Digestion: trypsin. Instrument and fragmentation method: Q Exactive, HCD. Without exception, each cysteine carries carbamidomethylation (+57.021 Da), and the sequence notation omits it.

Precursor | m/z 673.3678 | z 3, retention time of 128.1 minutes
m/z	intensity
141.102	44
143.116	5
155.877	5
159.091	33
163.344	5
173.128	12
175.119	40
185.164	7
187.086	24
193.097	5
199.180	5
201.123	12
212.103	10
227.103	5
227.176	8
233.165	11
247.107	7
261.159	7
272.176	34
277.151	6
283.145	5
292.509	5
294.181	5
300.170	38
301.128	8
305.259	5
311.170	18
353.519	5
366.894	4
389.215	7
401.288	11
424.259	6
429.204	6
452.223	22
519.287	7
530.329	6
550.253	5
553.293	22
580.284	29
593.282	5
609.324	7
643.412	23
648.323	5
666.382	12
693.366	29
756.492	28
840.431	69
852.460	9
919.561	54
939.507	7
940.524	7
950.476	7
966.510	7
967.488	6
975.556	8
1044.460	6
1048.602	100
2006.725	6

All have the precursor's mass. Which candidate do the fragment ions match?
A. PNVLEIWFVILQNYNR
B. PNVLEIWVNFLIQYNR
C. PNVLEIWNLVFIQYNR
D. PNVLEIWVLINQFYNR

C
Count of matched b and y ions: 8 for A, 10 for B, 13 for C and 8 for D.

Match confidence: 99%
Assignments: immonium W = 159.091, y1+ = 175.119, b2+ = 212.103, b3+ = 311.170, FIQ internal = 389.215, b4+ = 424.259, y3+ = 452.223, b5+ = 553.293, y4+ = 580.284, b6+ = 666.382, y5+ = 693.366, y6+ = 840.431, b7+ = 852.460, y7+ = 939.507, b8+ = 966.510